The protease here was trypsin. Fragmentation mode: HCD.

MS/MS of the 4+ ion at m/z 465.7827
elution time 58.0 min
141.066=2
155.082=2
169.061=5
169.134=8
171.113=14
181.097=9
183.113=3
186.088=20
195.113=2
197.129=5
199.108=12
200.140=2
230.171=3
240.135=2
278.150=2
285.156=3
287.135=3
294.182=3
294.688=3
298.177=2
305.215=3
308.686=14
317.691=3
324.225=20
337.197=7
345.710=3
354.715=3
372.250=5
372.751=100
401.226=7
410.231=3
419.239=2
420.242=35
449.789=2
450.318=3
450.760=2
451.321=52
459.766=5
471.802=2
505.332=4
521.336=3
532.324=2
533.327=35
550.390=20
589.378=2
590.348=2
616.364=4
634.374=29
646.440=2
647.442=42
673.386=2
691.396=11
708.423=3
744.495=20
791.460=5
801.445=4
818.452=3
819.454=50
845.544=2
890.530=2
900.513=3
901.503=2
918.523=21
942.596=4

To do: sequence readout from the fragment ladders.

The precursor ion (m/z 465.7827, charge 4+) has a neutral mass of 1859.102 Da.

y-ion ladder, read starting at the C-terminus, from H2O plus a proton (19.018):
y1 451.321: +432.303 = K(+304.21)
y2 550.390: +99.069 = V
y3 647.442: +97.052 = P
y4 744.495: +97.053 = P
y5 845.544: +101.049 = T
y6 942.596: +97.052 = P
Mass difference, last y ion to MH+: 917.51 = a stretch that the mass alone does not identify

b series, reading in from the N-terminus, initial value a proton (1.007):
b1 420.242: +419.235 = D with the terminal +304.21
b2 533.327: +113.085 = L/I
b3 634.374: +101.047 = T
b4 691.396: +57.022 = G
b5 819.454: +128.058 = Q
b6 918.523: +99.069 = V

The peptide in the match is (+304.21)-DLTGQVPTPPVK(+304.21), at 1859.101 Da by calculation. The masses do not tell L from I, so that choice is not read from the ladders.

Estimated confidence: 99%
Ion assignments: 169.134 internal VP-CO, 171.113 internal PT-CO, 181.097 internal PT-H2O, 186.088 internal GQ, 195.113 internal PP, 197.129 internal VP, 199.108 internal PT, 285.156 internal GQV, 287.135 internal TGQ, 294.182 internal PPV, 298.177 internal VPT, 305.215 whole tag, 324.225 y3^2, 372.751 y4^2, 420.242 b1, 451.321 y1, 471.802 y6^2, 505.332 a2, 521.336 y7^2, 533.327 b2, 550.390 y2, 616.364 b3-H2O, 634.374 b3, 647.442 y3, 673.386 b4-H2O, 691.396 b4, 744.495 y4, 791.460 a5, 801.445 b5-H2O, 819.454 b5, 845.544 y5, 890.530 a6, 900.513 b6-H2O, 901.503 b6-NH3, 918.523 b6, 942.596 y6